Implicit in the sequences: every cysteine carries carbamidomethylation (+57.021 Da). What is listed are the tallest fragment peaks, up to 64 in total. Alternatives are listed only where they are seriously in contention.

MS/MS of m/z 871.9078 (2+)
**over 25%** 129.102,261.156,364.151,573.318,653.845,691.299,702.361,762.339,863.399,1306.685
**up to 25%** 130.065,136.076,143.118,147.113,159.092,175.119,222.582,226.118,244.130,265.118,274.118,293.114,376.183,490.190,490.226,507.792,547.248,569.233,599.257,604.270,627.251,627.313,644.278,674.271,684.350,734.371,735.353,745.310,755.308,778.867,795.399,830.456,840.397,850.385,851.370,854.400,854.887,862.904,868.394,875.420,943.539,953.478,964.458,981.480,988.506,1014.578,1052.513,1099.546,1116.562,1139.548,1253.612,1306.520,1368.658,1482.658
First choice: WSTDHQLLASGGNDNK
Confidence in the match: 99%
PTMs: none
Formula: C73H111N23O27
Precursor error: -0.5 ppm
Matched intensity: 52%
Backbone bonds with an ion: 15 of 15
Source protein: Fizzy-related protein homolog (FZR1, Q9UM11)
Protein positions: 321-336
Organism: Homo sapiens
Measured neutral mass: 1741.801 Da
Order not shown by the fragments: none
Interpreted peaks:
| m/z | ion |
|---|---|
| 129.102 | y1-H2O |
| 147.113 | y1 |
| 159.092 | W immonium |
| 244.130 | y2-NH3 |
| 261.156 | y2 |
| 274.118 | b2 |
| 376.183 | y3 |
| 490.190 | b4 |
| 490.226 | y4 |
| 547.248 | y5 |
| 599.257 | a5 |
| 604.270 | y6 |
| 627.251 | b5 |
| 627.313 | y12^2+ |
| 674.271 | y7-NH3 |
| 691.299 | y7 |
| 735.353 | y14^2+ |
| 745.310 | y8-NH3 |
| 755.308 | b6 |
| 762.339 | y8 |
| 778.867 | y15^2+ |
| 840.397 | a7 |
| 850.385 | b7-H2O |
| 851.370 | b7-NH3 |
| 862.904 | parent-H2O^2+ |
| 863.399 | parent-NH3^2+ |
| 868.394 | b7 |
| 875.420 | y9 |
| 953.478 | a8 |
| 964.458 | b8-NH3 |
| 981.480 | b8 |
| 988.506 | y10 |
| 1052.513 | b9 |
| 1099.546 | y11-NH3 |
| 1116.562 | y11 |
| 1139.548 | b10 |
| 1368.658 | y13 |
| 1482.658 | b14 |

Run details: Organism(s): Homo sapiens. Conditions of this sample: material: kidney tissue; method: LC-MS/MS, Q Exactive HF. Cleavage enzyme: trypsin. Which fragmentation method? HCD.